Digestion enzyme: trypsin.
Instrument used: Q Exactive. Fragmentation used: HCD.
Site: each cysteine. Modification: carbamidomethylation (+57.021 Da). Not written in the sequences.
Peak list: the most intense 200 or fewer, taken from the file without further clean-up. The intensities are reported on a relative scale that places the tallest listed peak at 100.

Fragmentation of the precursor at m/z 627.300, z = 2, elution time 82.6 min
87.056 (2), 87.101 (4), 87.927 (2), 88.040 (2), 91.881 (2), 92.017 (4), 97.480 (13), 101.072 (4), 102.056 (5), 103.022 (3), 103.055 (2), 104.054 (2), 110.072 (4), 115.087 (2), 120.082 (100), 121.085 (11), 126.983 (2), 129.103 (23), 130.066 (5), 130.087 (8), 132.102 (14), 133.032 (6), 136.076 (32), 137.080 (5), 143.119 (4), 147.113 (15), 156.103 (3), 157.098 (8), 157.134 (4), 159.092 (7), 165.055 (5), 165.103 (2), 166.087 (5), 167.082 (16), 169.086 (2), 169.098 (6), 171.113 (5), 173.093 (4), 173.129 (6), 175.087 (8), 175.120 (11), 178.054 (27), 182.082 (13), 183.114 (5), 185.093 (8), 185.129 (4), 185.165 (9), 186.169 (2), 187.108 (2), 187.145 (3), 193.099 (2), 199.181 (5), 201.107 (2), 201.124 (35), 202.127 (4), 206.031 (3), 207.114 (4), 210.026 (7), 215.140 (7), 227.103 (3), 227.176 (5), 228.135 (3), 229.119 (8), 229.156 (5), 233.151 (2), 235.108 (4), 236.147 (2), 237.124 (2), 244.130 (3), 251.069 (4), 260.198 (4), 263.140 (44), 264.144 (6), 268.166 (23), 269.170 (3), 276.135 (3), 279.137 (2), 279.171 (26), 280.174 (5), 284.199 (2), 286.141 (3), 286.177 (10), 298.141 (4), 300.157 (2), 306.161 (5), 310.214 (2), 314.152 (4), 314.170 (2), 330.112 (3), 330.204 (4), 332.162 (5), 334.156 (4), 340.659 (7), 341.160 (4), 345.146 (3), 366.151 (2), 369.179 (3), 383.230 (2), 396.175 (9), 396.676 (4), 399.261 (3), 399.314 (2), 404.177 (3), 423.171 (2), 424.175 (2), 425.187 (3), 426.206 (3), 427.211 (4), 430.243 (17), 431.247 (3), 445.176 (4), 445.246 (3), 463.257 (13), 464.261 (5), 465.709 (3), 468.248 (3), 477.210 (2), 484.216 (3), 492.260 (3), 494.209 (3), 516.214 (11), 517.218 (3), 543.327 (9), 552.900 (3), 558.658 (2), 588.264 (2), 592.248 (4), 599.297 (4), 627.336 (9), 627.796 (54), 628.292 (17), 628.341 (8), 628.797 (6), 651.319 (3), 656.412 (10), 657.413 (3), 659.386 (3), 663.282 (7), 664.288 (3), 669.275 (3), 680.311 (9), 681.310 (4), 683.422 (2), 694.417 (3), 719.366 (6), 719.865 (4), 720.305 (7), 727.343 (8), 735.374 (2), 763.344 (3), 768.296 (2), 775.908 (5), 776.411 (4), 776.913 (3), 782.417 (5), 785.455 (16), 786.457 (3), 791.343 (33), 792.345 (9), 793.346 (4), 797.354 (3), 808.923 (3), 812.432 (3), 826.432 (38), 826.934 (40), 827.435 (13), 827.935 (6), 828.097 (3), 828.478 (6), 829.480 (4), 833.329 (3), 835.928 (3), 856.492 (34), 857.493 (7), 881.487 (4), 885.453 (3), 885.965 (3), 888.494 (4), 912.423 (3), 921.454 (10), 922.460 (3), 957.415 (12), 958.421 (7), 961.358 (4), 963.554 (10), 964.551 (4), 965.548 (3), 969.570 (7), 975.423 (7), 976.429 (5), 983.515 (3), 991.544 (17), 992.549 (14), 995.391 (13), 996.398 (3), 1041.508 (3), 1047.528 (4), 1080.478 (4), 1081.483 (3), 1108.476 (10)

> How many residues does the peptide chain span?
11 residues in total.

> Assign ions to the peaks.
Imm-Q 101.07 | Imm-E 102.06 | Imm-M 104.05 | Imm-F 120.08 | Imm-F isotope 121.09 | y1 132.10 | b2 169.10 | y2 279.17 | y2 isotope 280.17 | b3 298.14 | int PSF-H2O 314.15 | int PSF 332.16 | int AM(ox)F 366.15 | b4 369.18 | int M(ox)FQ 423.17 | int PEAM(ox) 445.18 | y4-H2O 445.25 | y4 463.26 | y4 isotope 464.26 | int AM(ox)FQ 494.21 | b5 516.21 | b5 isotope 517.22 | int PEAM(ox)F 592.25 | b6 663.28 | b6 isotope 664.29 | int PEAM(ox)FQ 720.31 | b7-CH4SO 727.34 | a7 763.34 | b7 791.34 | b7 isotope 792.35 | b7 2nd isotope 793.35 | b9-H2O 957.42 | b9-H2O isotope 958.42 | b9 975.42 | b9 isotope 976.43

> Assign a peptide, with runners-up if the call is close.
  APEAM(ox)FQPSFL - confident

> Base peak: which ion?
For m/z 120.082, the assignment is Imm-F: the immonium ion of phenylalanine.

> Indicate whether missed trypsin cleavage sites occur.
It has none.

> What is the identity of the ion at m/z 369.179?
Peak at m/z 369.179, assigned b4: the first 4 residues (APEA), charge 1+.